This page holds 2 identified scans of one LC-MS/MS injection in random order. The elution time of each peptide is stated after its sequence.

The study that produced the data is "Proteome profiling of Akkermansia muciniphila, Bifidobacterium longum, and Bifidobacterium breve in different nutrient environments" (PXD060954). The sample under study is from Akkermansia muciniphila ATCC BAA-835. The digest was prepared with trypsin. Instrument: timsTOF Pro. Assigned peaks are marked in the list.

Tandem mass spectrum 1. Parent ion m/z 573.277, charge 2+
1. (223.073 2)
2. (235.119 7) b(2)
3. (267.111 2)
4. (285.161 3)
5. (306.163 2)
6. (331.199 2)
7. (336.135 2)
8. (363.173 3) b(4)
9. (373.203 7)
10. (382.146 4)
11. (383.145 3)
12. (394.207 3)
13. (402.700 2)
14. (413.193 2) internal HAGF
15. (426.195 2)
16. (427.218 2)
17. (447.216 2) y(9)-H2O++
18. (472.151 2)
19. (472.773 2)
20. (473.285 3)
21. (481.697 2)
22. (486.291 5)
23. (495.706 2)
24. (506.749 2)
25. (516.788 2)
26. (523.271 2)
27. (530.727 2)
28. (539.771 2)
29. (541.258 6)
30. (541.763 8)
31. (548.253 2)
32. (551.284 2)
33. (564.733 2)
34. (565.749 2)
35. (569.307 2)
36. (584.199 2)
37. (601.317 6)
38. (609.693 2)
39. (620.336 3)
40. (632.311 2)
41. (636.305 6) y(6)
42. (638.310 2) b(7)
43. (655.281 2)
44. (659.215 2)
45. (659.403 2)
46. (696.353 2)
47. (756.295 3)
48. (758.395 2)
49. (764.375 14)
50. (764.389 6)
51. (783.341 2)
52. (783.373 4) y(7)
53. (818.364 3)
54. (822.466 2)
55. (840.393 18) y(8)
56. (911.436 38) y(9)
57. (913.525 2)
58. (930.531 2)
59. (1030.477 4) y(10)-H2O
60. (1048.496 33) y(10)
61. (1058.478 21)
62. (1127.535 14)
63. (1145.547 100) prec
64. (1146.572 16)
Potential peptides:
1. PHAGFGAGFER (99%)
RT (min): 14.6

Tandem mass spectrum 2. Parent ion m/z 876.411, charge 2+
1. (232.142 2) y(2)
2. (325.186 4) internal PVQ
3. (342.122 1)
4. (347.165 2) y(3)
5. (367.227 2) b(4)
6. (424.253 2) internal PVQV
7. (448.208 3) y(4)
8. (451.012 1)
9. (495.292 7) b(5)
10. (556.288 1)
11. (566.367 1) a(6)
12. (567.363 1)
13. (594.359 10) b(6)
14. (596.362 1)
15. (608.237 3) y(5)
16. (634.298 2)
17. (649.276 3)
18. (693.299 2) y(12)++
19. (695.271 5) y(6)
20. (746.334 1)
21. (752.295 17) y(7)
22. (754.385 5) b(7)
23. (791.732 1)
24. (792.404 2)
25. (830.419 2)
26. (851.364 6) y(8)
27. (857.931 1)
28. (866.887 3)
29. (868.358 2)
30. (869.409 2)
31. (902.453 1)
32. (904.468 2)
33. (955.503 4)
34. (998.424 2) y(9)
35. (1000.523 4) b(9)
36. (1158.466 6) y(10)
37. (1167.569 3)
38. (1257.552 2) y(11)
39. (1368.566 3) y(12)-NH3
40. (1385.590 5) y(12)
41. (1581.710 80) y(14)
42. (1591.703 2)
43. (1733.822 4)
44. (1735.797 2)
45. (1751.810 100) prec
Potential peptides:
1. GLPVQVC(cam)FVGSC(cam)TN(deam)GR (98%)
RT (min): 19.2